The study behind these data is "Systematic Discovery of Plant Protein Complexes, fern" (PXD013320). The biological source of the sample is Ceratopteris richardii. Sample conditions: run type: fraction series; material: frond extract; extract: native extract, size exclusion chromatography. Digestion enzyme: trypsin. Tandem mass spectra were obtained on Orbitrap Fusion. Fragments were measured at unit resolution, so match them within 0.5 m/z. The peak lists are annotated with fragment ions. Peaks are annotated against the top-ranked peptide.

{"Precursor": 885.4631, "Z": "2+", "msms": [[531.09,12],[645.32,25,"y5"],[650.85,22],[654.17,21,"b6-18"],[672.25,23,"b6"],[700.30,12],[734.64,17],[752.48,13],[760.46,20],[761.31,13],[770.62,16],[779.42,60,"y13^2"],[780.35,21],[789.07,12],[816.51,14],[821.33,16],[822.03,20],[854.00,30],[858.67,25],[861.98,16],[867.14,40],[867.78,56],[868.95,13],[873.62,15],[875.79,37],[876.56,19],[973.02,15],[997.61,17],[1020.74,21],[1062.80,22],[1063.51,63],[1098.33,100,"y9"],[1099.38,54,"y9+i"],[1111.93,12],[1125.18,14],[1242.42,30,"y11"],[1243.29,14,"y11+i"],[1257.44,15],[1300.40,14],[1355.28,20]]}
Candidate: IVWEGSPEQVQLTQR
Match confidence: fairly high, 90%
PTMs: none
Mass error: +0.5 ppm
Source protein: Acyl-coenzyme A oxidase (KP509_02G041400, A0A8T2VC69)
Position in protein: 22-36
Precursor neutral mass: 1768.912 Da
Order taken from the database: I1-V2, W3-E4, G5-S6, P7-V10, Q11-R15